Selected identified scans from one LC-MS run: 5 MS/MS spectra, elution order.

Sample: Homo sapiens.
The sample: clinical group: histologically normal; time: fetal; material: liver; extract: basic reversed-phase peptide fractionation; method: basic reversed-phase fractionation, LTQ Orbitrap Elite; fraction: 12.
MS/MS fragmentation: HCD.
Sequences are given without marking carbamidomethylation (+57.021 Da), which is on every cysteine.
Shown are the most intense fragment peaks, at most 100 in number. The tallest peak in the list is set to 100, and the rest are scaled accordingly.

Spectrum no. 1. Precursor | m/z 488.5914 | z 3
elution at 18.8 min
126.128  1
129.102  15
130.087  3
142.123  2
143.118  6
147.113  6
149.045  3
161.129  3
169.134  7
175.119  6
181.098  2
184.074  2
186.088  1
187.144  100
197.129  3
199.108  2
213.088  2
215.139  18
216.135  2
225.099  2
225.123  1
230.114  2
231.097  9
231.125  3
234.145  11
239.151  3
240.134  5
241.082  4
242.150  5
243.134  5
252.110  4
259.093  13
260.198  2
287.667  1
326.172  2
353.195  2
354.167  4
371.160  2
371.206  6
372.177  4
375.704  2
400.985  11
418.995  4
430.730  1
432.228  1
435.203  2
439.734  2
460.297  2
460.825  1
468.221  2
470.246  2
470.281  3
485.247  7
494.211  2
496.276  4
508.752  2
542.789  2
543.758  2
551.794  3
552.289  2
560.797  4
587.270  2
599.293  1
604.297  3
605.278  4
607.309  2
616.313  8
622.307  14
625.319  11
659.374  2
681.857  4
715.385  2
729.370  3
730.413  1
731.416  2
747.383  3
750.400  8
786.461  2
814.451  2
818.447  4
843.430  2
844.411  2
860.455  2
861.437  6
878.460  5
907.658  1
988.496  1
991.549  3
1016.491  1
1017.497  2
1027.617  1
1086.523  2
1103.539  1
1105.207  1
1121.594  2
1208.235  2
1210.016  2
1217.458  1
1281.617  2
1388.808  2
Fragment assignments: 147.113 y1 +K; 234.145 y2 +S; 371.206 y3 +H; 485.247 y4 +N; 622.307 y5 +H; 750.400 y6 +K; 375.704 y6(2+); 878.460 y7 +Q; 439.734 y7(2+); 991.549 y8 +I; 496.276 y8(2+); 560.797 y9(2+) +E; 625.319 y10(2+) +E; 681.857 y11(2+) +L; 215.139 b2 +TL; 129.102 y1-H2O; 130.087 y1-NH3; 216.135 y2-H2O; 353.195 y3-H2O; 468.221 y4-NH3; 604.297 y5-H2O; 605.278 y5-NH3; 860.455 y7-H2O; 861.437 y7-NH3; 430.730 y7-H2O(2+); 551.794 y9-H2O(2+); 552.289 y9-NH3(2+); 616.313 y10-H2O(2+); 197.129 b2-H2O; 326.172 b3-H2O; 607.309 b10-NH3(2+); 187.144 a2; 225.099 int HS; 225.123 int LE-H2O; 231.097 int EE-CO; 241.082 int EE-H2O; 242.150 int IQ; 243.134 int LE; 252.110 int HN; 259.093 int EE; 354.167 int LEE-H2O; 372.177 int LEE
Peptide call: TLEEIQKHNHSK
Est. probability: 0.99
Theoretical neutral mass: 1462.7528 Da; Precursor neutral mass: 1462.752 Da; Order not fixed by the main ion series: none

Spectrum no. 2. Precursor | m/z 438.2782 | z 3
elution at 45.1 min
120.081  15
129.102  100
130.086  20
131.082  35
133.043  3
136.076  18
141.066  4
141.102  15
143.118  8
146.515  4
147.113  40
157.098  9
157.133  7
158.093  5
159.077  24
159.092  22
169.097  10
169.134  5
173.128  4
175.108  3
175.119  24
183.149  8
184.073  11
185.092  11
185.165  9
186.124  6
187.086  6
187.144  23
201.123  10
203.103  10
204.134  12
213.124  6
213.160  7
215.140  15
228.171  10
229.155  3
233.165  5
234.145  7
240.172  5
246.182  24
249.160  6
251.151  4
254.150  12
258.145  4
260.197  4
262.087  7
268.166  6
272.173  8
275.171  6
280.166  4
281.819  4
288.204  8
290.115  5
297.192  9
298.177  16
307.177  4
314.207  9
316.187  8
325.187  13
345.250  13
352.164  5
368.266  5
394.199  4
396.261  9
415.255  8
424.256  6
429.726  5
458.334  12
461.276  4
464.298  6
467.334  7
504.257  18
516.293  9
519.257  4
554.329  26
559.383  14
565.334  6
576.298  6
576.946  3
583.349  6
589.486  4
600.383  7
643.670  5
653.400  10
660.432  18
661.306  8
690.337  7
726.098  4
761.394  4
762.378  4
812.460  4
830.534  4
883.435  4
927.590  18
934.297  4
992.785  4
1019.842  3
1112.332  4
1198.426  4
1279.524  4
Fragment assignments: 147.113 y1 +K; 246.182 y2 +V; 345.250 y3 +V; 173.128 y3(2+); 458.334 y4 +L; 559.383 y5 +T; 660.432 y6 +T; 830.534 y8 +AV; 927.590 y9 +P; 464.298 y9(2+); 159.077 b2 +SA; 258.145 b3 +V; 554.329 b6 +KPA; 653.400 b7 +V; 129.102 y1-H2O; 130.086 y1-NH3; 228.171 y2-H2O; 229.155 y2-NH3; 141.066 b2-H2O; 131.082 a2; 268.166 int PAV; 297.192 int KPA; 298.177 int TTL-H2O; 314.207 int TLV; 316.187 int TTL; 396.261 int AVKP; 415.255 int VTTL; 583.349 int PAVTTL
Peptide call: SAVKPAVTTLVVK
Est. probability: 0.99
Theoretical neutral mass: 1311.8126 Da; Precursor neutral mass: 1311.813 Da; Order not fixed by the main ion series: S1-A2

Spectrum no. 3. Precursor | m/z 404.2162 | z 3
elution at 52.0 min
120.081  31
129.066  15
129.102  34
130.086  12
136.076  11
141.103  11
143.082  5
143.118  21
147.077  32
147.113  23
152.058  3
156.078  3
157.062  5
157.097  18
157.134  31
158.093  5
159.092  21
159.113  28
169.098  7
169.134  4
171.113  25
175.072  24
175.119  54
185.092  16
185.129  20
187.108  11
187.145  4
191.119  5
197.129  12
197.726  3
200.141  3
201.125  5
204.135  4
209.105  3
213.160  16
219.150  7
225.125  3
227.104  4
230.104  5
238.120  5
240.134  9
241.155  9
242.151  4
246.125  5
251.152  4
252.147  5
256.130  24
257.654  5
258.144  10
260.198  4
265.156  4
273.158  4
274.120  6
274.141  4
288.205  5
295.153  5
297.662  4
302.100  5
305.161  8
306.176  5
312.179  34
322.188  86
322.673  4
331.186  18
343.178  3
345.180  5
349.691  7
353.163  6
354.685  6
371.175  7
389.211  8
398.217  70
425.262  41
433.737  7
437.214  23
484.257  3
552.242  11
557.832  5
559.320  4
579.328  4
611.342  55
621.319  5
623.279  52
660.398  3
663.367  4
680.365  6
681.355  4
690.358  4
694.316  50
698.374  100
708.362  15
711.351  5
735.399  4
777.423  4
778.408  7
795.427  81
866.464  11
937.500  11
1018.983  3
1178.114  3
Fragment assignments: 175.119 y1 +R; 312.179 y2 +H; 425.262 y3 +L; 611.342 y4 +W; 306.176 y4(2+); 698.374 y5 +S; 349.691 y5(2+); 795.427 y6 +P; 398.217 y6(2+); 866.464 y7 +A; 433.737 y7(2+); 937.500 y8 +A; 175.072 b2 +SS; 274.141 b3 +V; 345.180 b4 +A; 158.093 y1-NH3; 295.153 y2-NH3; 297.662 y4-NH3(2+); 680.365 y5-H2O; 681.355 y5-NH3; 777.423 y6-H2O; 778.408 y6-NH3; 389.211 y6-H2O(2+); 157.062 b2-H2O; 256.130 b3-H2O; 147.077 a2; 141.103 int AP-CO; 143.082 int AA; 143.118 int VA-CO; 157.097 int PS-CO; 159.113 int SV-CO; 169.098 int AP; 171.113 int VA; 185.092 int PS; 187.108 int SV; 240.134 int AAP; 242.151 int VAA; 246.125 int SW-CO; 251.152 int LH; 258.144 int SVA; 274.120 int SW; 353.163 int PSW-H2O; 371.175 int PSW; 484.257 int PSWL; 621.319 int PSWLH; 159.092 immonium W
Peptide call: SSVAAPSWLHR
Est. probability: 0.99
Theoretical neutral mass: 1209.6255 Da; Precursor neutral mass: 1209.627 Da; Order not fixed by the main ion series: none

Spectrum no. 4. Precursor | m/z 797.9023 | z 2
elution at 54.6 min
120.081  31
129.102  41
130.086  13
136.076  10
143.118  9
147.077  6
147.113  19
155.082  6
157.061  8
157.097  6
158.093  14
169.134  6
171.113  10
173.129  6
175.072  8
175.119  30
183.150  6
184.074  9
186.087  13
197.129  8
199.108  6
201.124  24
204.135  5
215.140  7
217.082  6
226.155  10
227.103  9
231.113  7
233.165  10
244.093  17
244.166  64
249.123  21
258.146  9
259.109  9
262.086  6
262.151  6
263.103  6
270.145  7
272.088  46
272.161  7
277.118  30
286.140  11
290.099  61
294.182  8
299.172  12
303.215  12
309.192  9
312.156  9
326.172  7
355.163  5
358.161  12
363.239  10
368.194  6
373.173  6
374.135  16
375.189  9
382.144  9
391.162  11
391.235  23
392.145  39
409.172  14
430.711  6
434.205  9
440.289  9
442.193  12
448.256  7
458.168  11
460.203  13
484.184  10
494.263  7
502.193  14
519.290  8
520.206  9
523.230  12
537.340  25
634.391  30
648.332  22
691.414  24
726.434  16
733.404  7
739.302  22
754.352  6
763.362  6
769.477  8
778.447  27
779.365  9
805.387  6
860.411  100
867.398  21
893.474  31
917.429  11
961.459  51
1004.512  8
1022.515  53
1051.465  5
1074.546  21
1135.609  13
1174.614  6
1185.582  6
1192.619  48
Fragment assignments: 147.113 y1 +K; 244.166 y2 +P; 440.289 y4 +PV; 537.340 y5 +P; 634.391 y6 +P; 691.414 y7 +G; 778.447 y8 +S; 893.474 y9 +D; 1022.515 y10 +E; 1135.609 y11 +L; 1192.619 y12 +G; 175.072 b2 +SS; 290.099 b3 +D; 460.203 b5 +LG; 129.102 y1-H2O; 130.086 y1-NH3; 226.155 y2-H2O; 1004.512 y10-H2O; 1174.614 y12-H2O; 157.061 b2-H2O; 272.088 b3-H2O; 442.193 b5-H2O; 147.077 a2; 286.140 int DLG; 294.182 int PPV; 358.161 int LED; 373.173 int SDLG; 391.235 int PPPV
Peptide call: SSDLGLEDSGPPPVPK
Est. probability: 0.99
Theoretical neutral mass: 1593.7886 Da; Precursor neutral mass: 1593.790 Da; Order not fixed by the main ion series: P13-V14

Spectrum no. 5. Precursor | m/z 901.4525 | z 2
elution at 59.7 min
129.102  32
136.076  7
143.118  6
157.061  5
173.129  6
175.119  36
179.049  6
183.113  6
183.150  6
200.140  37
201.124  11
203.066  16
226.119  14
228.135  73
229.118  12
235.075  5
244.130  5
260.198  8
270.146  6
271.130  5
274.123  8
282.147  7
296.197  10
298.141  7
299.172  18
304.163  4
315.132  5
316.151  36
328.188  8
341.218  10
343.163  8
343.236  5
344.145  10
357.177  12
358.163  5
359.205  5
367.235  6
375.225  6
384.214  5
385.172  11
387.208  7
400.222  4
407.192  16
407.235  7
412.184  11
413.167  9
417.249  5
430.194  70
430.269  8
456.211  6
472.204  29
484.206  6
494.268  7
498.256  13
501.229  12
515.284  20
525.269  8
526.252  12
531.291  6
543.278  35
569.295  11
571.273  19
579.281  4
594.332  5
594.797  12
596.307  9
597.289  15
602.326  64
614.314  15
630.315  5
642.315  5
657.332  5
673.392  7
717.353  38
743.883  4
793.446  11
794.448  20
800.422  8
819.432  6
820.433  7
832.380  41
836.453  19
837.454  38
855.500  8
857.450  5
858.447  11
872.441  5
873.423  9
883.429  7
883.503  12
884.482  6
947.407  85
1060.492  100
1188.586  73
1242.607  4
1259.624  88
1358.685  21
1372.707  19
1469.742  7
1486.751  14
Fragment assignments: 175.119 y1 +R; 304.163 y2 +E; 417.249 y3 +L; 531.291 y4 +N; 602.326 y5 +A; 717.353 y6 +D; 832.380 y7 +D; 947.407 y8 +D; 1060.492 y9 +I; 1188.586 y10 +K; 594.797 y10(2+); 1259.624 y11 +A; 630.315 y11(2+); 1372.707 y12 +L; 1486.751 y13 +N; 743.883 y13(2+); 800.422 y14(2+) +I; 203.066 b2 +SD; 316.151 b3 +I; 430.194 b4 +N; 543.278 b5 +L; 614.314 b6 +A; 855.500 b8 +KI; 400.222 y3-NH3; 1242.607 y11-NH3; 298.141 b3-H2O; 412.184 b4-H2O; 413.167 b4-NH3; 525.269 b5-H2O; 526.252 b5-NH3; 596.307 b6-H2O; 597.289 b6-NH3; 515.284 a5; 200.140 int AK; 201.124 int DI-CO; 228.135 int IN; 229.118 int DI; 299.172 int NLA; 341.218 int INL; 343.163 int DIN; 344.145 int IDD; 357.177 int NLE
Peptide call: SDINLAKIDDDANLER
Est. probability: 0.99
Theoretical neutral mass: 1800.8854 Da; Precursor neutral mass: 1800.890 Da; Order not fixed by the main ion series: S1-D2